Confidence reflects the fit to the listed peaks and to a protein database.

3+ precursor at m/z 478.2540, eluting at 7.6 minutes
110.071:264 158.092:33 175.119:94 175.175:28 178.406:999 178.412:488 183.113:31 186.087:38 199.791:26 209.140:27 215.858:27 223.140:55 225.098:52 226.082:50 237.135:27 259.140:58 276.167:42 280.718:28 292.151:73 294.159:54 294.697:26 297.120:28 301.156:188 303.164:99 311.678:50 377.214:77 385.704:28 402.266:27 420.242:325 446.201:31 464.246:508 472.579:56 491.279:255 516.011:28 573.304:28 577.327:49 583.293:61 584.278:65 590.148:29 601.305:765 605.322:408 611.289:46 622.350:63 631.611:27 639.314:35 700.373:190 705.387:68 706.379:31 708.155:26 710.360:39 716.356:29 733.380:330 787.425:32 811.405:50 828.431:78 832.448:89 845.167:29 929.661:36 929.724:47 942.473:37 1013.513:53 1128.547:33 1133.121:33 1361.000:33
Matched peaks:
601.305	y5
464.246	y4
605.322	b3
733.380	b4
420.242	b1
110.071	immonium H
491.279	b2
700.373	y6
301.156	y5 2+
175.119	y1
832.448	b5
828.431	y7
377.214	y3
292.151	y5-H2O 2+
705.387	a4
584.278	y5-NH3
583.293	y5-H2O
259.140	y2-NH3
472.579	precursor-NH3 3+
1013.513	y9
225.098	int. HS
811.405	y7-NH3
577.327	a3
276.167	y2
186.087	int. AN
942.473	y8
158.092	y1-NH3
716.356	b4-NH3
237.135	int. VH
209.140	int. VH-CO
First choice: [TMTpro]-DANQVHSTTR
Est. probability: 99%
Competing matches: none
Calculated monoisotopic mass: 1431.7391 Da
Explained intensity: 62%
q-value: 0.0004
Source protein: Interferon regulatory factor 2-binding protein 2 (IRF2BP2, Q7Z5L9)
Species: Homo sapiens
Residues the ladder does not order: none

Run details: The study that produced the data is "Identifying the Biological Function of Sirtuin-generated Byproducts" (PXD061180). The material is from Homo sapiens. Protease: trypsin. These are HCD spectra acquired on Orbitrap Fusion Lumos.